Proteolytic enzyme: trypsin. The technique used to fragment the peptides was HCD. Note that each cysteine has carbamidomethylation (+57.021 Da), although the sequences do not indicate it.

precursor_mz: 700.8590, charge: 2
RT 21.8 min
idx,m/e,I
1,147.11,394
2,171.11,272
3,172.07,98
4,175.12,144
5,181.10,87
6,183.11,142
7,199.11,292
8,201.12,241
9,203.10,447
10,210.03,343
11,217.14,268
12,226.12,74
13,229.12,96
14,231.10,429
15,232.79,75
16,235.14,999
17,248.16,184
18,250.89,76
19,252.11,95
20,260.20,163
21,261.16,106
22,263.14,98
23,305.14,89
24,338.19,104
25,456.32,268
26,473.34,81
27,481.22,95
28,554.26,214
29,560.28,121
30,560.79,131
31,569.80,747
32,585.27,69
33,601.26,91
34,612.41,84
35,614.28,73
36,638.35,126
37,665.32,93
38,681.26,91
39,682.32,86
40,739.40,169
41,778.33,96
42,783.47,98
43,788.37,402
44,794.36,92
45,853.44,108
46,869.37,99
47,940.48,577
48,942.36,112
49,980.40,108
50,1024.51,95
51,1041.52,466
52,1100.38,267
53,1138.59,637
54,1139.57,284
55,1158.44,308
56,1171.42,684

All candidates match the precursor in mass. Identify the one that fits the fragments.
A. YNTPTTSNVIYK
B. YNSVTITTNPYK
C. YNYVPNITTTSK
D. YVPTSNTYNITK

Select D (YVPTSNTYNITK). Looking at matched b and y ions, we get 1 for A, 1 for B, 1 for C and 10 for D.

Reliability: almost certain
Annotation:
mz,ion
147.11,y1+
235.14,a2+
248.16,y2+
263.14,b2+
560.79,y10-H2O++
569.80,y10++
638.35,y5+
739.40,y6+
853.44,y7+
940.48,y8+
1024.51,y9-NH3+
1041.52,y9+
1138.59,y10+